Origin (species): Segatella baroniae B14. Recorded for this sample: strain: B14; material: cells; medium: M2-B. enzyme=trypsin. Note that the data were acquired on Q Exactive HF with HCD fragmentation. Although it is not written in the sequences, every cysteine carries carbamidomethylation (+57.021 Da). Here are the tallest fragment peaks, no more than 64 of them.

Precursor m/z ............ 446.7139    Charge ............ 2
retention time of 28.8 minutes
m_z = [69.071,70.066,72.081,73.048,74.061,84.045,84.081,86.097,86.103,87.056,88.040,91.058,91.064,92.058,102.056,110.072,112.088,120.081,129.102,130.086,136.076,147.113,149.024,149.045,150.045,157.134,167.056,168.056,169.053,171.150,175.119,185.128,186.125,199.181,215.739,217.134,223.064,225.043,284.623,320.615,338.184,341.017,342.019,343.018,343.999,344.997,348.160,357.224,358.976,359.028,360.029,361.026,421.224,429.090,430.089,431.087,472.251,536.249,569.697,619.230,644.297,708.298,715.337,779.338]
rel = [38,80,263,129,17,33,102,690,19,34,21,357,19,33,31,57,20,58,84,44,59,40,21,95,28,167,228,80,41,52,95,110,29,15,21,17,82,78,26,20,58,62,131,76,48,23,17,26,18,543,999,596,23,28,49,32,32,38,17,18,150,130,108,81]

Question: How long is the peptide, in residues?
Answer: 8 residues long.

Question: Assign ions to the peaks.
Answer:
175.12 → y1 +R
421.22 → y3 +M(ox)V
536.25 → y4 +D
708.30 → y6 +GD
779.34 → y7 +A
185.13 → b2 +IA
357.22 → y3-CH4SO
472.25 → y4-CH4SO
644.30 → y6-CH4SO
715.34 → y7-CH4SO
157.13 → a2
72.08 → imm. V
86.10 → imm. L/I
88.04 → imm. D
112.09 → imm. R-NH3

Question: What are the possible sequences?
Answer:
1. IAGDDM(ox)VR | 99%

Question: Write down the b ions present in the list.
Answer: b2.